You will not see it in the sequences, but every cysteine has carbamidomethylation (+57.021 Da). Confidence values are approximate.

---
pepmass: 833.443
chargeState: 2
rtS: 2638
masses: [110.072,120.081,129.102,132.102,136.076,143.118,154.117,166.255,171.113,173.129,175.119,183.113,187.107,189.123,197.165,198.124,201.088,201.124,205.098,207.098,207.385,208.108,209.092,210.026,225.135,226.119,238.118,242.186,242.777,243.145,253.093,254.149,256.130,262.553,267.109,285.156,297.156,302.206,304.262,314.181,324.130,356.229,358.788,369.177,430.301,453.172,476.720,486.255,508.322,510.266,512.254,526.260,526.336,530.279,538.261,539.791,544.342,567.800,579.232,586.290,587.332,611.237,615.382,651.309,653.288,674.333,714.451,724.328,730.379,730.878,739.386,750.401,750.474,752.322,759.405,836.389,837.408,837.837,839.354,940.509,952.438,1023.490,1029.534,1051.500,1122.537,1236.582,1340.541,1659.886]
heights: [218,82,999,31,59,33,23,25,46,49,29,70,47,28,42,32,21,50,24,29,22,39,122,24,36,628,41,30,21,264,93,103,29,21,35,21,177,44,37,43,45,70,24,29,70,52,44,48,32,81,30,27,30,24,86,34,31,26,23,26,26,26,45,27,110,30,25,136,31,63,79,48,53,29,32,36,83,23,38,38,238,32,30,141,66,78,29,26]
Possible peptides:
- LSAEHDALDVANKIGI (99%)
Calculated mass: 1664.8733 Da | Backbone bonds with an ion: 12 of 15 | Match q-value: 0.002 | Precursor neutral mass: 1664.871 Da | Cleavage: one end was not made by the enzyme | Stretches of unproven order: L1-S2, A3-H5
Peak annotations: 110.07 = immonium H | 132.10 = y1+ | 171.11 = y2-H2O+ | 173.13 = a2+ | 183.11 = b2-H2O+ | 189.12 = y2+ | 201.12 = b2+ | 254.15 = b3-H2O+ | 285.16 = VAN internal | 302.21 = y3+ | 314.18 = ANK internal | 324.13 = HDA internal | 356.23 = NKI internal | 430.30 = y4+ | 453.17 = AEHD internal | 476.72 = b9++ | 510.27 = a5+ | 526.26 = b10++ | 538.26 = b5+ | 544.34 = y5+ | 615.38 = y6+ | 653.29 = b6+ | 674.33 = b13-NH3++ | 714.45 = y7+ | 724.33 = b7+ | 730.38 = b14-H2O++ | 730.88 = b14-NH3++ | 739.39 = b14++ | 837.41 = b8+ | 952.44 = b9+ | 1051.50 = b10+ | 1122.54 = b11+ | 1236.58 = b12+

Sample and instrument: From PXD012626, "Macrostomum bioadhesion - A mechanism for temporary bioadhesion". Material from Macrostomum lignano was analysed. The sample: strain: DV1. enzyme=trypsin. The spectra come from Q Exactive, and fragmentation was by HCD.